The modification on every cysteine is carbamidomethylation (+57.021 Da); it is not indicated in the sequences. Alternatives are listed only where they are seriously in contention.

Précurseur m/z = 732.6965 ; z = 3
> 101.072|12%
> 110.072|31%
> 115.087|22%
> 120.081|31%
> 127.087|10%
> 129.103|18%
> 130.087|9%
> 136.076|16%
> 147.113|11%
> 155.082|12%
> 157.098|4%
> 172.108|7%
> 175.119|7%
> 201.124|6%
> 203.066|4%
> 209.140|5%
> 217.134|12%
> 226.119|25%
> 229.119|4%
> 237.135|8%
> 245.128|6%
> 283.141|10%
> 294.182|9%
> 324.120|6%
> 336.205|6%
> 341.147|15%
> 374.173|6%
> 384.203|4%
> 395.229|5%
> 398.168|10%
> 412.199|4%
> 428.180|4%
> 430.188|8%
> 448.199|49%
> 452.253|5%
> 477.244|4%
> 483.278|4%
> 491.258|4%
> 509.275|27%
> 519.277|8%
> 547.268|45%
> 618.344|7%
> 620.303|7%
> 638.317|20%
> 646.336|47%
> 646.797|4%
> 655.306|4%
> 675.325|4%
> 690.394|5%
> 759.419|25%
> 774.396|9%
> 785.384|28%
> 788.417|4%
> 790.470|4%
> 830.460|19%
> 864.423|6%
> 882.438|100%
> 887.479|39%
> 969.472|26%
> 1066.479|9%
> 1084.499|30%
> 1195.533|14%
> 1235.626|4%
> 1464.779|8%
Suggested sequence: YFHVVIAGPQDSPFEGGTFK (high)
Mods: none; Chemical formula: C104H146N24O29; Calculated monoisotopic mass: 2195.0688 Da; Error: -0.5 ppm; Share of listed intensity explained: 87%; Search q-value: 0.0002; Source protein: Ubiquitin-conjugating enzyme E2 N (UBE2N, P61088); Protein's organism: Homo sapiens; Measured neutral mass: 2195.068 Da
Explained peaks: y_1 at 147.11 | y_2 at 294.18 | y_3 at 395.23 | y_4 at 452.25 | y_5 at 509.28 | y_6 at 638.32 | y_7 at 785.38 | y_8 at 882.44 | y_9 at 969.47 | y_10 at 1084.50 | y_12++ at 655.31 | b_3 at 448.20 | b_4 at 547.27 | b_5 at 646.34 | b_6 at 759.42 | b_7 at 830.46 | b_8 at 887.48 | y_1-H2O at 129.10 | y_1-NH3 at 130.09 | y_5-H2O at 491.26 | y_6-H2O at 620.30 | y_8-H2O at 864.42 | y_10-H2O at 1066.48 | y_11-NH3 at 1195.53 | y_12-NH3++ at 646.80 | b_3-H2O at 430.19 | a_2 at 283.14 | a_5 at 618.34 | int GP-CO at 127.09 | int GP at 155.08 | int DS at 203.07 | int HV-CO at 209.14 | int PF-CO at 217.13 | int PQ at 226.12 | int HV at 237.14 | int PF at 245.13 | int HVV at 336.21 | int PQD at 341.15 | int PFE at 374.17 | int FHV at 384.20 | int GPQD at 398.17 | int PQDS at 428.18 | immonium Q at 101.07 | immonium H at 110.07 | immonium F at 120.08 | immonium Y at 136.08

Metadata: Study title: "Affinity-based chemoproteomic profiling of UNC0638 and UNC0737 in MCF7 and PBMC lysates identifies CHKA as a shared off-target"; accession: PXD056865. The sample is from Homo sapiens. Sample conditions: strain: MCF7; material: whole cell lysate; extract: affinity pull-down on immobilised UNC0965 (biotinylated UNC0638). Digestion protease: trypsin. The mass spectrometer was Q Exactive. The peak lists were processed by MaxQuant, which moves fragments of known charge to their 1+ m/z.